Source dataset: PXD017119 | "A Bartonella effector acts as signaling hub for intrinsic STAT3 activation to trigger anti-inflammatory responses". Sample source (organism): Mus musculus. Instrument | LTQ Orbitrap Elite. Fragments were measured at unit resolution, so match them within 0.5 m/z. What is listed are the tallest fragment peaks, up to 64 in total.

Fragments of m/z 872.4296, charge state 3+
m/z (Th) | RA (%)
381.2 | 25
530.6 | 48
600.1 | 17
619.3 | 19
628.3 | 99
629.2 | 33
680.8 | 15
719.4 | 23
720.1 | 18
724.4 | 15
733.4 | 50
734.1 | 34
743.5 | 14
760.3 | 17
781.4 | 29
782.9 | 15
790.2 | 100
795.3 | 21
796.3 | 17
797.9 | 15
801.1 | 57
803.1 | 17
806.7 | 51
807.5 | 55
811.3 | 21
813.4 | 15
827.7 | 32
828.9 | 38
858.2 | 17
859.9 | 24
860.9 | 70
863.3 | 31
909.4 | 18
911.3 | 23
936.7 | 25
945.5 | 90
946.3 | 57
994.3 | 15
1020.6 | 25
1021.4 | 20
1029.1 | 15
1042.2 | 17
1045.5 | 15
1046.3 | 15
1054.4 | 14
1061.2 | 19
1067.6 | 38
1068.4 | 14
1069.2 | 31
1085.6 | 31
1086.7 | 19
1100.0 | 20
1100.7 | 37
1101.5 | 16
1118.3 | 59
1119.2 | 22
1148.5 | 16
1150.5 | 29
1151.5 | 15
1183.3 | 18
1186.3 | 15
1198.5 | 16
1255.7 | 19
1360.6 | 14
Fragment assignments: b3 (381.2) | b11^2 (600.1) | b12-H2O^2 (619.3) | y6 (628.3) | y6 13C (629.2) | y12^2 (680.8) | b14-H2O^2 (724.4) | b14^2 (733.4) | b7 (760.3) | b15^2 (790.2) | y7 (795.3) | y8-H3PO4 (811.3) | y8 (909.4) | b17^2 (911.3) | y18-H3PO4^2 (936.7) | b18-H3PO4^2 (945.5) | b19-H3PO4^2 or b18^2 (994.3) | b9 (1054.4) | y21-H3PO4^2 or y20^2 (1069.2) | y21^2 (1118.3) | b21^2 (1148.5) | y10 (1150.5) | y10 13C (1151.5) | b23-H3PO4^2 or y22^2 (1186.3) | b11 (1198.5) | b12 (1255.7) | y12 (1360.6)
ID: RSHPPANFFGSGPILQNS(+79.97)PPLSSK
Posterior probability: 0.95
Competing matches: none in contention
Calculated monoisotopic mass: 2614.2693 Da
From protein: Transforming acidic coiled-coil-containing protein 1 (Tacc1, Q6Y685)
Position in protein: 384-407
Protein's organism: Mus musculus
Precursor neutral mass: 2614.267 Da